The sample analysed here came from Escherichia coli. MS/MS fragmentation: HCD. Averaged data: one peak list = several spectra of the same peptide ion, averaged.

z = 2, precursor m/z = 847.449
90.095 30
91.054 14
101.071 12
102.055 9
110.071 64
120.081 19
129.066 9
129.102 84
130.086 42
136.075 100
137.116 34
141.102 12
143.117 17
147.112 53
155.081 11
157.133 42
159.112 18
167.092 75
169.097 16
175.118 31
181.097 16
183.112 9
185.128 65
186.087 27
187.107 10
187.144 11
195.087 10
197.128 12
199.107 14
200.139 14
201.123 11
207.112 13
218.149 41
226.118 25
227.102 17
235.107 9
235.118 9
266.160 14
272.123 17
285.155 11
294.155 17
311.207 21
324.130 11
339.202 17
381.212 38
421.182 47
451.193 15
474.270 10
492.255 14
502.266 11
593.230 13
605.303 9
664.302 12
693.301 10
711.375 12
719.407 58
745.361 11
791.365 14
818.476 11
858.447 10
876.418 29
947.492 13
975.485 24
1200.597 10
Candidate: LAVGDPEH[Carbamidomethyl]VPAGIYAK
Certainty: favoured, 70%
Competing matches: LAVGDPE[Carbamidomethyl]HVPAGIYAK - outside chance, 10%; LAVGD[Carbamidomethyl]PEHVPAGIYAK - outside chance, 10%
The site of the modification is ambiguous.
Taxon: Escherichia coli
Fragment ions under the best match:
102.055 → imm(E)
110.071 → imm(H)
129.102 → y1-18
130.086 → y1-17
136.075 → imm(Y)
147.112 → y1
157.133 → a2
185.128 → b2
200.139 → y2-18
201.123 → y2-17
218.149 → y2
226.118 → internal-PAG
272.123 → internal-VGD
339.202 → internal-PAGI
381.212 → y3
421.182 → internal-PEH[Carbamidomethyl]
502.266 → internal-PAGIY
719.407 → y7
818.476 → y8
876.418 → b8
947.492 → a9
975.485 → b9
1200.597 → b12